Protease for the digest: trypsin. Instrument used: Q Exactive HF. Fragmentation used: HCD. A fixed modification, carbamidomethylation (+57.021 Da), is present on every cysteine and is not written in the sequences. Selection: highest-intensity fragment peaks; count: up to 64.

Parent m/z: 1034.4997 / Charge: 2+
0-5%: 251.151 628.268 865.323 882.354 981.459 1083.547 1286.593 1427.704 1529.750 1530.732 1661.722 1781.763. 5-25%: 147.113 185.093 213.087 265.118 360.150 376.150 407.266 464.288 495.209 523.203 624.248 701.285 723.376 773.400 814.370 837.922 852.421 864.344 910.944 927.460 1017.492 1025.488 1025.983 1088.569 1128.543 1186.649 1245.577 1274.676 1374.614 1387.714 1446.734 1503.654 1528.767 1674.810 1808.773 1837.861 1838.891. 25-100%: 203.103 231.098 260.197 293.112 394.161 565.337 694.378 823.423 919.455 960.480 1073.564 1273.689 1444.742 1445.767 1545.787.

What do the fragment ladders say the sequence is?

Precursor (2+) at m/z 1034.4997: neutral mass 2066.985 Da.

Stepping through the y ions from the C-terminus, beginning from water plus a proton (19.018):
y1 147.113: +128.095 = K
y2 260.197: +113.084 = L/I
y3 407.266: +147.069 = F
y4 464.288: +57.022 = G
y5 565.337: +101.049 = T
y6 694.378: +129.041 = E
y7 823.423: +129.045 = E
y8 960.480: +137.057 = H
y9 1073.564: +113.084 = L/I
y10 1186.649: +113.085 = L/I
y11 1273.689: +87.040 = S
y12 1387.714: +114.025 = N
y13 1444.742: +57.028 = G
y14 1545.787: +101.045 = T
Taking the last y ion from MH+ leaves 522.21 = residues left unassigned

b ions, from the N-terminus, starting at a proton (1.007):
b2 231.098: +230.091 = maybe E + T, or M + V; order not shown
b3 394.161: +163.063 = Y
b4 523.203: +129.042 = E
b5 624.248: +101.045 = T
b 882.354: +258.106 = residues left unassigned
b 1245.577: +363.223 = residues left unassigned
b 1374.614: +129.037 = E
b 1503.654: +129.040 = E
b 1661.722: +158.068 = maybe A + S, or G + T; order not shown
b 1808.773: +147.051 = F
From the final b ion to the full peptide (MH+, water subtracted): 241.21 = residues left unassigned

From these steps alone: [gap 230.091]YETGNSLLHEETGFLK. Any L could be I.

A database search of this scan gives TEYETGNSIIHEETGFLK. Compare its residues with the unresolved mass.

230.091: TE, 230.090 by calculation
The peptide's calculated mass is 2066.980 Da.

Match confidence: confident, 99%
Annotated peaks:
960.480,y8
231.098,b2
1073.564,y9
1444.742,y13
1545.787,y14
203.103,a2
394.161,b3
823.423,y7
919.455,y16^2
293.112,int. EY
1273.689,y11
694.378,y6
260.197,y2
565.337,y5
147.113,y1
1186.649,y10
376.150,b3-H2O
773.400,y14^2
1387.714,y12
464.288,y4
523.203,b4
1025.983,precursor-NH3^2
1674.810,y15
1808.773,b16
837.922,y15^2
495.209,a4
910.944,y16-NH3^2
407.266,y3
1503.654,b13
1025.488,precursor-H2O^2
1374.614,b12
624.248,b5
1528.767,y14-NH3
213.087,b2-H2O
1245.577,b11
360.150,int. TGNS
864.344,b8-H2O
265.118,int. EY-CO
1427.704,y13-NH3
882.354,b8
1661.722,b15
865.323,b8-NH3
251.151,int. IH